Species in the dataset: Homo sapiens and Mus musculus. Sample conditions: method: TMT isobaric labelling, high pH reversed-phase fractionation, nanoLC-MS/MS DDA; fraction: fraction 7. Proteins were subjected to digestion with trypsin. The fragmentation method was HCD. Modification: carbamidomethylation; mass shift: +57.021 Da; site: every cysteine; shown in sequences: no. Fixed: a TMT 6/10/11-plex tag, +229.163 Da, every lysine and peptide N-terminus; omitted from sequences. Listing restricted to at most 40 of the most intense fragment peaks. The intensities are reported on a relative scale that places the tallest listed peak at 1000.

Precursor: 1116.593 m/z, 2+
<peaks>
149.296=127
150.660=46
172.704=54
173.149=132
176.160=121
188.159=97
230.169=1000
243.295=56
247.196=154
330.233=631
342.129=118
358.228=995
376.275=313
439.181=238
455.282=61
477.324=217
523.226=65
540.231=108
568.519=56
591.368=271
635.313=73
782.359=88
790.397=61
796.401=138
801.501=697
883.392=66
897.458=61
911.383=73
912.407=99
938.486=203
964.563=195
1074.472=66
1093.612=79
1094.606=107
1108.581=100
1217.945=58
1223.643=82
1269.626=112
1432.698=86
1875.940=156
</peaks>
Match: QPPEDTLEEYPLNTK
Estimated confidence: secure
Not ruled out: none
PTMs: only the fixed ones; Formula: C94[13C]8H160N20[15N]2O33; Calculated mass: 2231.1727 Da; Explained intensity: 70%; Protein: Extracellular matrix organizing protein FRAS1 (Fras1, Q80T14); Residues: 3935-3949; Protein's organism: Mus musculus; Precursor neutral mass: 2231.171 Da; Stretches of unproven order: P3-D5, L7-E8, P11-L12
Assigned peaks:
<peaks>
149.296=127 "?"
150.660=46 "?"
172.704=54 "?"
173.149=132 "?"
176.160=121 "?"
188.159=97 "?"
230.169=1000 "cleaved tag"
243.295=56 "?"
247.196=154 "?"
330.233=631 "a1"
342.129=118 "internal PED"
358.228=995 "b1"
376.275=313 "y1"
439.181=238 "internal PPED"
455.282=61 "b2"
477.324=217 "y2"
523.226=65 "?"
540.231=108 "internal PPEDT"
568.519=56 "?"
591.368=271 "y3"
635.313=73 "?"
782.359=88 "?"
790.397=61 "?"
796.401=138 "b5"
801.501=697 "y5"
883.392=66 "?"
897.458=61 "b6"
911.383=73 "?"
912.407=99 "?"
938.486=203 "?"
964.563=195 "y6"
1074.472=66 "?"
1093.612=79 "y7"
1094.606=107 "y7 M+1"
1108.581=100 "?"
1217.945=58 "?"
1223.643=82 "?"
1269.626=112 "?"
1432.698=86 "?"
1875.940=156 "?"
</peaks>